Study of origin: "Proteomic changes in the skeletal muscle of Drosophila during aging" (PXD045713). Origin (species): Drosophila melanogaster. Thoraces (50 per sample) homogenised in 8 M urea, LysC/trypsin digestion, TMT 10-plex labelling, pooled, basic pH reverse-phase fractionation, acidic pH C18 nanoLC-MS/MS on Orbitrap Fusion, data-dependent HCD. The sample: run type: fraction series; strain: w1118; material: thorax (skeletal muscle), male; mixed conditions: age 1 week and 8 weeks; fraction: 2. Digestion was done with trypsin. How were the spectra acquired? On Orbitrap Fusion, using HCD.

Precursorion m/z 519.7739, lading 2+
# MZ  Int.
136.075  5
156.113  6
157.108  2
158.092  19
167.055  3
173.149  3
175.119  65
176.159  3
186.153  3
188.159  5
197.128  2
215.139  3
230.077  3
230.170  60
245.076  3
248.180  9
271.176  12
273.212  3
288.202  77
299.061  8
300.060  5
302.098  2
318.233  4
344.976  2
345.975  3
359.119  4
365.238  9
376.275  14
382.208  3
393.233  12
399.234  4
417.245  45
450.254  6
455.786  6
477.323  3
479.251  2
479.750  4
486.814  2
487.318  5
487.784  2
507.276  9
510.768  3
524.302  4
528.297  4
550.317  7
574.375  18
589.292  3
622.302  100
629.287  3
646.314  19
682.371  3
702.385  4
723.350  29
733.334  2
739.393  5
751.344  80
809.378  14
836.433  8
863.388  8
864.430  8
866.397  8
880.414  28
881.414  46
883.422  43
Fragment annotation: [(136.075, "Imm-Y"), (157.108, "y1-H2O"), (158.092, "y1-NH3"), (175.119, "y1"), (230.077, "int GGD"), (230.170, "cleaved tag"), (245.076, "int DE"), (271.176, "y2-NH3"), (288.202, "y2"), (302.098, "int GDE"), (359.119, "int GGDE"), (365.238, "a1"), (393.233, "b1"), (399.234, "y3-H2O"), (417.245, "y3"), (450.254, "b2"), (507.276, "b3"), (510.768, "precursor-H2O(2+)"), (589.292, "y5"), (622.302, "b4"), (629.287, "y6-NH3"), (646.314, "y6"), (723.350, "a5"), (733.334, "b5-H2O"), (751.344, "b5"), (836.433, "a6"), (864.430, "b6")]
Putative peptide: [TMT6plex]-YGGDELR (prob. 0.99)
Mods: a TMT 6/10/11-plex tag on the N-terminus | Calculated monoisotopic mass: 1037.5345 Da | Precursor error: -1.2 ppm | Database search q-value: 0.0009 | Organism: Drosophila melanogaster | Precursor neutral mass: 1037.533 Da | Residues whose order the peaks leave open: none